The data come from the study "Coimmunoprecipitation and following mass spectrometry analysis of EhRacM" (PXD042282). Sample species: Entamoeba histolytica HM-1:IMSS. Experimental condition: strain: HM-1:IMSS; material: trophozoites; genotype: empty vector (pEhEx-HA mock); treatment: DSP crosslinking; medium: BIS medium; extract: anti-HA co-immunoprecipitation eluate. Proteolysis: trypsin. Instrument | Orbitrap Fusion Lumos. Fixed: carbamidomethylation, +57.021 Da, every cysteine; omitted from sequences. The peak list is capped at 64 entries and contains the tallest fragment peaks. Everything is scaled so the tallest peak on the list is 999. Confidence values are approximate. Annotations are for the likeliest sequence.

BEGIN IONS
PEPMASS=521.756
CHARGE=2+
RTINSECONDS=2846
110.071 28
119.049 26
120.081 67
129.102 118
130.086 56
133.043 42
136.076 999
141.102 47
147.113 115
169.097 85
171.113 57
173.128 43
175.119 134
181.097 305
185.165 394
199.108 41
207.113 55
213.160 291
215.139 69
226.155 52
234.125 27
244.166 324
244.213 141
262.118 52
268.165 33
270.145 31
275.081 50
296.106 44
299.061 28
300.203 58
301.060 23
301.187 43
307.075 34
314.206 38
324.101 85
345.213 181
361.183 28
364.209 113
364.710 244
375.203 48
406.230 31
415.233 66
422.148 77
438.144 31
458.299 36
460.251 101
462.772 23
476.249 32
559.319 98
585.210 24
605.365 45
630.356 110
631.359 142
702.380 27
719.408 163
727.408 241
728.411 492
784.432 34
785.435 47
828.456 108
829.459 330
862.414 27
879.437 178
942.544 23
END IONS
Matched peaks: y1 = 147.113, y2 = 244.166, y3 = 345.213, y4 = 458.299, y5 = 605.365, y6 = 719.408, y7 = 879.437, b2 = 324.101, b3 = 438.144, b4 = 585.210, y1-18 = 129.102, y1-17 = 130.086, y2-18 = 226.155, y6-17 = 702.380, y7-17 = 862.414, a2 = 296.106, int(NFI) = 375.203, int(CNF) = 422.148, int(NFIT) = 476.249, Imm-F = 120.081, Imm-C(cam) = 133.043, Imm-Y = 136.076
Sequences that fit:
- YCNFITPK - very strong, 99%
Mods: only the fixed ones
Share of listed intensity explained: 39%
Protein: Uncharacterized protein (EHI_050520, C4LTS5)
Position in protein: 125-132
Precursor neutral mass: 1041.497 Da
Residues the ladder does not order: none
Probably co-isolated: VITPAVVADR, 2+, precursor 520.81. Ions: y1 = 175.119, b2 = 213.160, b3 = 314.206, y3 = 361.183, y4 = 460.251, y5 = 559.319, y6 = 630.356, y7 = 727.408, y8 = 828.456